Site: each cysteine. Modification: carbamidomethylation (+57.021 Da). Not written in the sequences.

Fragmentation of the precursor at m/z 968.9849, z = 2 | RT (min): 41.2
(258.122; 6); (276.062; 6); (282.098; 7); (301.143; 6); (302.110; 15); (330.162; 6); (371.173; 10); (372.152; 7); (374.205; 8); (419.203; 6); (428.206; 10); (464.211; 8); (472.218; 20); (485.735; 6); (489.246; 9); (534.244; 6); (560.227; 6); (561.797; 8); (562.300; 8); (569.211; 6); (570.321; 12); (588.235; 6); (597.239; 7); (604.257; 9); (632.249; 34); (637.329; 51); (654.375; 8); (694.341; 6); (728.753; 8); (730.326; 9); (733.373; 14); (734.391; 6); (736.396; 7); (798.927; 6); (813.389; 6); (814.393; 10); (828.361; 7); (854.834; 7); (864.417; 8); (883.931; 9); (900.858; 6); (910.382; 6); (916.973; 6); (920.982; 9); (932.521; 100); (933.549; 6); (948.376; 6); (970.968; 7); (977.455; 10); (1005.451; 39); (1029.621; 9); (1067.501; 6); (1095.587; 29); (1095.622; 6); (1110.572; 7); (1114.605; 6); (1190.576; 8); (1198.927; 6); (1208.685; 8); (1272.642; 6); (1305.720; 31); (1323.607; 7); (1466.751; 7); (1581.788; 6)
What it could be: {"VAWDCPIYPVVPVHLDG": 0.99}
Calculated mass: 1935.9553 Da
Precursor mass error: -0.0 ppm
Matched intensity: 53%
Bonds covered: 7 of 16
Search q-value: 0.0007
Measured neutral mass: 1935.955 Da
Termini: one end was not made by the enzyme
Order not fixed by the main ion series: V1-A2, W3-D4, P6-I7, P9-V10, P12-G17
Assignments: 258.122: internal AW | 371.173: internal CPI | 374.205: internal PIY | 472.218: b4 | 562.300: internal PVHLD | 604.257: a5 | 632.249: b5 | 637.329: y6 | 733.373: y13 2+ | 736.396: y7 | 883.931: y15 2+ | 932.521: y9 | 977.455: a8 | 1005.451: b8 | 1095.587: y10 | 1305.720: y12

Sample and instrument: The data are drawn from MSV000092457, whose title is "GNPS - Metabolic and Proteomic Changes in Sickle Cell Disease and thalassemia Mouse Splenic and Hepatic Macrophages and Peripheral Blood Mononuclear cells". Organism(s): Mus musculus. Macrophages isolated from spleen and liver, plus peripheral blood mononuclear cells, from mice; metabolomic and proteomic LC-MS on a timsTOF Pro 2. Sample details: material: spleen macrophages; health: beta-thalassemia; genotype: Hbbth3/+ (heterozygous beta1/beta2 globin deletion). Proteolysis was carried out with trypsin. The data come from timsTOF Pro 2.